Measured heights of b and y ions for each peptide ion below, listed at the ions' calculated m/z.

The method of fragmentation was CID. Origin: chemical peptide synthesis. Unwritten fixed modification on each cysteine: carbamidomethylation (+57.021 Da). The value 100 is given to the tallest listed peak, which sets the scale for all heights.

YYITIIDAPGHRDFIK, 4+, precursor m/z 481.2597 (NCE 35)
(147.113,1.1) y1|(204.136,0.1) y3 2+|(260.197,0.3) y2|(272.489,0.1) y6 3+|(291.496,0.3) y7 3+|(323.847,2.6) y8 3+|
(327.134,5.9) b2|(347.526,4.6) y9 3+|(385.868,4.0) y10 3+|(407.265,0.7) y3|(408.230,4.1) y6 2+|(436.741,1.9) y7 2+|
(440.218,2.9) b3|(461.258,3.3) y12 3+|(494.940,1.3) y13 3+|(520.785,9.2) y9 2+|(522.292,1.2) y4|(532.635,17.5) y14 3+|
(541.266,8.1) b4|(578.299,100.0) y10 2+|(622.819,1.1) b11 2+|(634.841,32.5) y11 2+|(654.350,17.8) b5|(678.393,0.4) y5|
(691.383,7.7) y12 2+|(700.870,0.4) b12 2+|(741.907,2.3) y13 2+|(758.383,0.1) b13 2+|(767.434,0.9) b6|(798.449,0.6) y14 2+|
(815.452,1.1) y6|(872.474,0.2) y7|(882.461,2.5) b7|(888.459,0.2) b15 2+|(953.498,0.3) b8|(1050.551,0.1) b9

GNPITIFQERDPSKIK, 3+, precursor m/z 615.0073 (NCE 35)
(172.072,0.1) b2|(238.166,0.2) y4 2+|(260.197,0.8) y2|(269.124,1.7) b3|(286.692,1.9) y5 2+|(344.205,0.2) y6 2+|
(382.208,2.4) b4|(388.292,0.3) y3|(422.256,2.0) y7 2+|(475.324,1.0) y4|(483.256,2.4) b5|(550.807,10.4) y9 2+|
(572.377,12.2) y5|(596.340,12.3) b6|(624.341,14.1) y10 2+|(636.323,1.4) b11 2+|(680.883,9.7) y11 2+|(684.849,1.6) b12 2+|
(687.404,2.0) y6|(728.365,2.2) b13 2+|(731.407,64.8) y12 2+|(743.409,3.2) b7|(787.949,16.6) y13 2+|(792.412,2.5) b14 2+|
(836.475,100.0) y14 2+|(843.505,1.6) y7|(848.954,4.3) b15 2+|(871.467,1.2) b8|(893.497,0.5) y15 2+|(972.547,0.3) y8|
(1000.510,0.4) b9|(1100.606,1.8) y9|(1271.638,0.4) b11|(1360.758,0.1) y11

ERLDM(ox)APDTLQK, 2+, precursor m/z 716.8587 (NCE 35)
(275.171,9.5) y2|(286.151,3.3) b2|(386.714,0.5) y7 2+|(388.255,6.9) y3|(399.235,3.5) b3|(460.231,0.5) y8 2+|
(489.303,94.2) y4|(514.262,68.9) b4|(523.235,11.7) b9 2+|(574.287,0.6) y10 2+|(579.777,3.1) b10 2+|(604.330,2.7) y5|
(643.806,9.4) b11 2+|(652.337,39.1) y11 2+|(661.297,9.4) b5|(701.383,26.1) y6|(732.334,22.1) b6|(772.420,9.5) y7|
(829.387,2.8) b7|(919.455,51.1) y8|(944.414,100.0) b8|(1034.482,3.8) y9|(1045.462,14.8) b9|(1147.566,4.7) y10|
(1158.546,44.8) b10|(1286.604,37.3) b11|(1303.667,0.6) y11

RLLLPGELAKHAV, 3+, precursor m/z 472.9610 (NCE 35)
(163.595,0.1) y3 2+|(189.123,7.9) y2|(192.142,0.3) b3 2+|(248.684,0.9) b4 2+|(263.161,4.3) y5 2+|(270.192,1.9) b2|
(297.210,3.2) b5 2+|(319.703,31.2) y6 2+|(326.182,16.1) y3|(383.277,14.1) b3|(384.224,6.2) y7 2+|(390.242,11.5) b7 2+|
(412.735,0.8) y8 2+|(446.784,7.6) b8 2+|(454.277,16.5) y4|(461.261,58.7) y9 2+|(482.303,2.0) b9 2+|(496.361,100.0) b4|
(517.803,1.3) y10 2+|(525.314,40.9) y5|(546.350,0.3) b10 2+|(574.345,0.6) y11 2+|(614.880,23.8) b11 2+|(630.887,2.7) y12 2+|
(638.398,25.5) y6|(650.398,69.2) b12 2+|(650.435,69.2) b6|(767.441,3.7) y7|(779.477,49.6) b7|(824.462,8.8) y8|
(892.561,3.9) b8|(921.515,3.3) y9|(963.599,3.7) b9|(1091.693,4.2) b10|(1147.683,0.1) y11